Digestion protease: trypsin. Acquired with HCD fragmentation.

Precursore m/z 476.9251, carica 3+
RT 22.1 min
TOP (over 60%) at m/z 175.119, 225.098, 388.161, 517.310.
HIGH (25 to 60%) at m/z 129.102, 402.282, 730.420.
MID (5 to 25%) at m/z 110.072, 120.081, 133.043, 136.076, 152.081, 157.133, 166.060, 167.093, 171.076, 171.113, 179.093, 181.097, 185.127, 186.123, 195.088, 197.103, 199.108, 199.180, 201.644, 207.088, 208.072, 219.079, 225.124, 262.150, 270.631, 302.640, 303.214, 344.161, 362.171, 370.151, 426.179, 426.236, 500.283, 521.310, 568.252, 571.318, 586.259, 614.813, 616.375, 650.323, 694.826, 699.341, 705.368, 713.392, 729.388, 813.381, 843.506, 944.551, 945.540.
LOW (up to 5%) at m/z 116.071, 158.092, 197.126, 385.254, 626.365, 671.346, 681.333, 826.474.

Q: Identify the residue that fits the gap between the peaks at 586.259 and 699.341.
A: The residue matching the gap of 113.082 is leucine or isoleucine (L/I), residue mass 113.084.

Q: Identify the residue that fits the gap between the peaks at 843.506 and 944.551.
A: Difference 101.045, in line with threonine (T) (residue mass 101.048).

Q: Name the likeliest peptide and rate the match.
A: SHYPTLNVDVKR (prob. 0.99)

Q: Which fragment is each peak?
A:
- 225.098: b2
- 388.161: b3
- 517.310: y4
- 175.119: y1
- 402.282: y3
- 730.420: y6
- 616.375: y5
- 110.072: immonium H
- 136.076: immonium Y
- 568.252: b5-H2O
- 586.259: b5
- 944.551: y8
- 843.506: y7
- 713.392: y6-NH3
- 521.310: y9^2
- 199.108: PT internal
- 171.113: PT-CO internal
- 201.644: y3^2
- 197.103: a2
- 303.214: y2
- 370.151: b3-H2O
- 207.088: b2-H2O
- 181.097: PT-H2O internal
- 699.341: b6
- 813.381: b7
- 344.161: YPT-H2O internal
- 362.171: YPT internal
- 426.236: PTLN internal
- 500.283: y4-NH3
- 826.474: y7-NH3
- 385.254: y3-NH3
- 681.333: b6-H2O
- 158.092: y1-NH3
- 671.346: a6

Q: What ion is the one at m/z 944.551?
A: The annotation at m/z 944.551 is y8, which stands for the last 8 residues (TLNVDVKR), charge 1+.

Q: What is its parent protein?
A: Adenylosuccinate synthetase (EmuJ_001056900, A0A068YL28), residues 164 to 175.

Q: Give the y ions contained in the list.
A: y1, y2, y3, y4, y5, y6, y7, y8 and y9.

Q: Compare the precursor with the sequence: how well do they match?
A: From the calculated m/z, 476.9246, an error of +0.9 ppm follows.